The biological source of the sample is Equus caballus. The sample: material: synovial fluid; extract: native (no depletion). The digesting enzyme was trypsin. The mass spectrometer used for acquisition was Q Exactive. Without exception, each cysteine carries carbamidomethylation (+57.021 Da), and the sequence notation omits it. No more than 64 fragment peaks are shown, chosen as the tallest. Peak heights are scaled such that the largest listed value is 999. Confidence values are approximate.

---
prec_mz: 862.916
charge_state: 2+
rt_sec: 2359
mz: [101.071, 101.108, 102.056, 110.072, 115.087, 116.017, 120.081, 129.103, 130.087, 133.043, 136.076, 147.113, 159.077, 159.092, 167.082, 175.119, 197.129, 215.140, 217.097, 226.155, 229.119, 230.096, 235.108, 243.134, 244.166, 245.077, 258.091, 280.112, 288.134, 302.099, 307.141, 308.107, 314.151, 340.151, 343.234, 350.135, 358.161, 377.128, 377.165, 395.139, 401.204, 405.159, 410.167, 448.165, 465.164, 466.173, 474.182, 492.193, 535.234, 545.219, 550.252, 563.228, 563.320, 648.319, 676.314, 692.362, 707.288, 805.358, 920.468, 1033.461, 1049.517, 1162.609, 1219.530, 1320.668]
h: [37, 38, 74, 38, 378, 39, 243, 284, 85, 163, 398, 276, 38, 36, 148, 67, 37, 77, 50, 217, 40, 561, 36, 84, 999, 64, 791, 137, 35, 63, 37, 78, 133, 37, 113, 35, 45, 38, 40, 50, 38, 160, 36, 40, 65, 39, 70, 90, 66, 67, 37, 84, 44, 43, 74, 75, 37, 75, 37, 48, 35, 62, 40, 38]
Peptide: PCFSALELDEGYVPK, probability 99%
Modifications: only the fixed ones | Explained intensity: 85% | Species: Equus caballus
Explained peaks: 147.113 y1 | 244.166 y2 | 343.234 y3 | 563.320 y5 | 692.362 y6 | 920.468 y8 | 1049.517 y9 | 1162.609 y10 | 1320.668 y12 | 258.091 b2 | 405.159 b3 | 492.193 b4 | 563.228 b5 | 676.314 b6 | 805.358 b7 | 1033.461 b9 | 1219.530 b11 | 129.103 y1-H2O | 130.087 y1-NH3 | 226.155 y2-H2O | 474.182 b4-H2O | 545.219 b5-H2O | 230.096 a2 | 377.165 a3 | 535.234 a5 | 648.319 a6 | 159.077 internal-SA | 197.129 internal-VP | 215.140 internal-LE-CO | 217.097 internal-FS-H2O | 229.119 internal-LD | 235.108 internal-FS | 243.134 internal-LE | 245.077 internal-DE | 280.112 internal-CF-CO | 302.099 internal-DEG | 308.107 internal-CF | 340.151 internal-ELD-H2O | 350.135 internal-EGY | 358.161 internal-ELD | 377.128 internal-CFS-H2O | 395.139 internal-CFS | 401.204 internal-SALE | 465.164 internal-DEGY | 466.173 internal-CFSA | 101.108 imm(K) | 102.056 imm(E) | 120.081 imm(F) | 133.043 imm(C(cam)) | 136.076 imm(Y)